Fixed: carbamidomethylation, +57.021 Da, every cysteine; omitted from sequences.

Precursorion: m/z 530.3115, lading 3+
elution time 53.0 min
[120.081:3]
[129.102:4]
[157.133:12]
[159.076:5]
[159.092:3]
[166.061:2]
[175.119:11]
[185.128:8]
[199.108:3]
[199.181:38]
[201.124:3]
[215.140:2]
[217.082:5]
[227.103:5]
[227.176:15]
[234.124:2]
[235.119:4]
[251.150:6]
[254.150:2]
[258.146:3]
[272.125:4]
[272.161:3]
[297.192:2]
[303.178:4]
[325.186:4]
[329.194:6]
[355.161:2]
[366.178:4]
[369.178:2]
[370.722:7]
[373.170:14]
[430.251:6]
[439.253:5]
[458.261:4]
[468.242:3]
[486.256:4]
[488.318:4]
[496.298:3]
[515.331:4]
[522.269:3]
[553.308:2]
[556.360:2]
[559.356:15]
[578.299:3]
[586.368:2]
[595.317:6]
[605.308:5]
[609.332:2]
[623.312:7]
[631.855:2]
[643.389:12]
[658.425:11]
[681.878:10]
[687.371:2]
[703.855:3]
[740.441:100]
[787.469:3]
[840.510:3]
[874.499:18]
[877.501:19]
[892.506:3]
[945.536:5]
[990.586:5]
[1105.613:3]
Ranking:
#1 ILTGVDIHPGAVIGAR [99%]
Modifications: none
Precursor mass error: +1.9 ppm
Share of listed intensity explained: 62%
Bond coverage: 10 of 15
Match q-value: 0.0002
Protein: Serine acetyltransferase (cysE, P95231)
Protein positions: 62-77
Taxon: Mycobacterium tuberculosis
Neutral mass: 1587.913 Da
Order not shown by the fragments: T3-V5, V12-I13, G14-A15
Fragment ions: 740.441 [y8], 199.181 [a2], 877.501 [y9], 227.176 [b2], 373.170 [internal-TGVD], 643.389 [y7], 175.119 [y1], 681.878 [y14++], 370.722 [y8++], 251.150 [internal-IH], 439.253 [y9++], 990.586 [y10], 159.076 [internal-TG], 325.186 [internal-PGAV], 515.331 [y5], 235.119 [internal-HP], 303.178 [y3], 272.125 [internal-GVD], 366.178 [internal-DIH], 258.146 [internal-TGV], 1105.613 [y11], 272.161 [internal-LTG], 215.140 [internal-LT], 254.150 [internal-LTG-H2O], 586.368 [y6], 553.308 [y11++]

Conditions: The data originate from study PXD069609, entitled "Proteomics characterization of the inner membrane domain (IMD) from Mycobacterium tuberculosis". Sample: Mycobacterium tuberculosis TBR27. Sample conditions: material: inner membrane domain fraction; medium: Middlebrook 7H9 with OADC. Protease for the digest: trypsin. The instrument in this experiment was Q Exactive.